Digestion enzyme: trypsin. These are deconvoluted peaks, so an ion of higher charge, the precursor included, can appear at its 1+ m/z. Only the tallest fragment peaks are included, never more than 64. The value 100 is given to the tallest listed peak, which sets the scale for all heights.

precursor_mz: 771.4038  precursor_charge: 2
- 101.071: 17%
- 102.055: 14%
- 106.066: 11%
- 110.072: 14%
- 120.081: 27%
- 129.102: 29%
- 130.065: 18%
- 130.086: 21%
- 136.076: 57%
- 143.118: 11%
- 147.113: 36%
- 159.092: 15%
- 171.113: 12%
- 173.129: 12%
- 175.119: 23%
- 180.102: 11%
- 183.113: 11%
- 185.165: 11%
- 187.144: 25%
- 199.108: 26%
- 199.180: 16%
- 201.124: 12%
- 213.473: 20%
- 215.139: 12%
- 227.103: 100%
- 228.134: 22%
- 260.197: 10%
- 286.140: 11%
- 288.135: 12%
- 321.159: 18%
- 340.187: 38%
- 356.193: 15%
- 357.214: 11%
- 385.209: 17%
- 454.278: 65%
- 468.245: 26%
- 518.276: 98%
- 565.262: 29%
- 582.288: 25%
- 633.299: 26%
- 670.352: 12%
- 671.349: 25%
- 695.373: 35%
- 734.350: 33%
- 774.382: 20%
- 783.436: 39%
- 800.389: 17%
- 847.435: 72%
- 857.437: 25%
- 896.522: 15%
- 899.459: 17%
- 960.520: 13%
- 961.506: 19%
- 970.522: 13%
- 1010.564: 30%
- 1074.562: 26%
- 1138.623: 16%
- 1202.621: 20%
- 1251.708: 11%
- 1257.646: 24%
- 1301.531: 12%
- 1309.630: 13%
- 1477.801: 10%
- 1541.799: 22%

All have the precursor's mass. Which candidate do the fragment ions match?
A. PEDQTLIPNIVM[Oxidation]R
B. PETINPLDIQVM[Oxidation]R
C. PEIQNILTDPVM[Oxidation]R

The answer is C.

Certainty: 0.95
What each peak is:
- 101.071: immonium Q
- 102.055: immonium E
- 175.119: y1+
- 199.108: a2+
- 227.103: b2+
- 340.187: b3+
- 356.193: int IQN
- 454.278: y4-CH4SO+
- 468.245: b4+
- 518.276: y4+
- 565.262: b5-NH3+
- 582.288: b5+
- 633.299: y5+
- 670.352: y6-CH4SO+
- 695.373: b6+
- 734.350: y6+
- 783.436: y7-CH4SO+
- 847.435: y7+
- 896.522: y8-CH4SO+
- 960.520: y8+
- 1010.564: y9-CH4SO+
- 1074.562: y9+
- 1138.623: y10-CH4SO+
- 1202.621: y10+
- 1251.708: y11-CH4SO+
- 1541.799: precursor+